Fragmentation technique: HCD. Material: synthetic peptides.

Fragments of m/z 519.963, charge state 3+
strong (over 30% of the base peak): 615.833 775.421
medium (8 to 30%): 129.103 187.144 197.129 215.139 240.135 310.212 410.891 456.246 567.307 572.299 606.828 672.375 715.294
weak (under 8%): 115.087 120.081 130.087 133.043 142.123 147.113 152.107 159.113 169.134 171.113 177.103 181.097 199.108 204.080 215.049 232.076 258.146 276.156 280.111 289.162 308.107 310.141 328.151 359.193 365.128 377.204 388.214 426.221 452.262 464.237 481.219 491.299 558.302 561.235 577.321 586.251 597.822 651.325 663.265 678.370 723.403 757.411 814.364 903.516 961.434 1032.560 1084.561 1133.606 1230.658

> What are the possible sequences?
LTIPTEKPTISTEK
Confidence: confident

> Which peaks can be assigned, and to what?
129.103 y1-H2O; 130.087 y1-NH3; 147.113 y1; 171.113 internal-PT-CO; 181.097 internal-PT-H2O; 187.144 a2; 197.129 b2-H2O; 199.108 internal-PT; 215.139 b2; 258.146 y2-H2O; 276.156 y2; 289.162 y5++; 310.141 internal-PTE-H2O; 310.212 b3-H2O; 328.151 internal-PTE; 359.193 y3-H2O; 377.204 y3; 388.214 y7++; 410.891 y11+++; 452.262 y8++; 456.246 internal-PTEK; 464.237 y4; 558.302 y10-H2O++; 567.307 y10++; 577.321 y5; 606.828 y11-H2O++; 615.833 y11++; 672.375 y12++; 678.370 y6; 757.411 y7-H2O; 775.421 y7; 903.516 y8; 1032.560 y9; 1133.606 y10; 1230.658 y11